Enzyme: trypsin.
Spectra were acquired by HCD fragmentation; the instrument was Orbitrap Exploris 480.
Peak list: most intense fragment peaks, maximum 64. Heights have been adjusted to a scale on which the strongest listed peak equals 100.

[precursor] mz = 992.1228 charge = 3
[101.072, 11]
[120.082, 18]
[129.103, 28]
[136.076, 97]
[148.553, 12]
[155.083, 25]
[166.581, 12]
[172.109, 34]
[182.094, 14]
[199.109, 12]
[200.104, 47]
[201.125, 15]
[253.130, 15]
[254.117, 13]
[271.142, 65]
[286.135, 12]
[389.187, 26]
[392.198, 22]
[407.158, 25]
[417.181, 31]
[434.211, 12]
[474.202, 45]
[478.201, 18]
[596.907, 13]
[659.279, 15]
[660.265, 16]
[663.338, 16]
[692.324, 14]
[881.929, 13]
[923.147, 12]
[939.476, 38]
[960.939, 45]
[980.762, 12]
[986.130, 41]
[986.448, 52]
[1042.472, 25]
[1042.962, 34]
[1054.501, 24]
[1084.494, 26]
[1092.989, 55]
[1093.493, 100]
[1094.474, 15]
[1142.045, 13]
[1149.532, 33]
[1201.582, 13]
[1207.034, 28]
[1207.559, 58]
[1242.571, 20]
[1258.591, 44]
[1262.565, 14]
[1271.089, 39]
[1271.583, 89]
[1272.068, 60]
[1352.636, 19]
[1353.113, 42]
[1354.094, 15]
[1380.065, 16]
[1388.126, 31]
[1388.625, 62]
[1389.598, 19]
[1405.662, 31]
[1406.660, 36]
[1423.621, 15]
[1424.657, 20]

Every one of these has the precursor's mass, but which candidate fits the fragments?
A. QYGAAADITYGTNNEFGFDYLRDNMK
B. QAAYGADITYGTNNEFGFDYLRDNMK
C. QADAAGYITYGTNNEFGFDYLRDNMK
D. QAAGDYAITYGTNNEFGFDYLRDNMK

B, which is QAAYGADITYGTNNEFGFDYLRDNMK. Matches among the b and y ions: 14 for A, 19 for B, 14 for C and 15 for D.

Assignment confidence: 99%
Peak assignments: [(392.20, "y3"), (254.12, "y4^2"), (663.34, "y5"), (939.48, "y7"), (1201.58, "y9"), (1258.59, "y10"), (1405.66, "y11"), (960.94, "y16^2"), (1042.47, "y17^2"), (1092.99, "y18^2"), (1149.53, "y19^2"), (1207.03, "y20^2"), (1242.57, "y21^2"), (1271.09, "y22^2"), (1352.64, "y23^2"), (1388.13, "y24^2"), (1423.62, "y25^2"), (200.10, "b2"), (271.14, "b3"), (434.21, "b4"), (1054.50, "b10"), (129.10, "y1-H2O"), (1388.63, "y11-NH3"), (1084.49, "y18-NH3^2"), (1262.57, "y22-NH3^2"), (182.09, "b2-H2O"), (253.13, "b3-H2O"), (417.18, "b4-NH3"), (474.20, "b5-NH3"), (659.28, "b7-H2O"), (660.27, "b7-NH3"), (1093.49, "b11-H2O"), (1094.47, "b11-NH3"), (101.07, "a1"), (172.11, "a2"), (986.13, "prec-H2O^3"), (986.45, "prec-NH3^3"), (407.16, "int. YGAD"), (120.08, "imm F"), (136.08, "imm Y"), (1271.58, "y22^2+i"), (1406.66, "y11+i")]